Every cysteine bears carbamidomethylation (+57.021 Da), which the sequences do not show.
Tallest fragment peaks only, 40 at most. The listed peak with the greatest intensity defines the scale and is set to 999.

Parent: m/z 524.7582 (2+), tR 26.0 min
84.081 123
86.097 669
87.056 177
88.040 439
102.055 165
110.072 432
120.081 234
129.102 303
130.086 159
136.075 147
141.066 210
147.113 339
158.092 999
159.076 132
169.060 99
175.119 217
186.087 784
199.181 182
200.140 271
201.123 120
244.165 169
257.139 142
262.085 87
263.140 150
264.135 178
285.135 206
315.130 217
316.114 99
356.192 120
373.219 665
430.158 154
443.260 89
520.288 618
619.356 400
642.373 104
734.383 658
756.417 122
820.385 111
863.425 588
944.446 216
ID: NAEDVFPTR (confidence 0.99)
Mods: none
Theoretical neutral mass: 1047.4985 Da
Mass error: +3.2 ppm
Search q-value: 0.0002
Protein's organism: Psylliodes chrysocephalus
Observed mass: 1047.502 Da
Residues the ladder does not order: N1-A2, P7-T8
Interpreted peaks: y1 +R = 175.119, y3 +PT = 373.219, y4 +F = 520.288, y5 +V = 619.356, y6 +D = 734.383, y7 +E = 863.425, b2 +NA = 186.087, b3 +E = 315.130, b4 +D = 430.158, y3-NH3 = 356.192, b2-NH3 = 169.060, a1 = 87.056, a2 = 158.092, internal AED = 316.114, immonium D = 88.040, immonium E = 102.055, immonium F = 120.081

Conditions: This one is from Psylliodes chrysocephalus. Peptides were produced with trypsin as the protease. Instrument and fragmentation method: Q Exactive, HCD.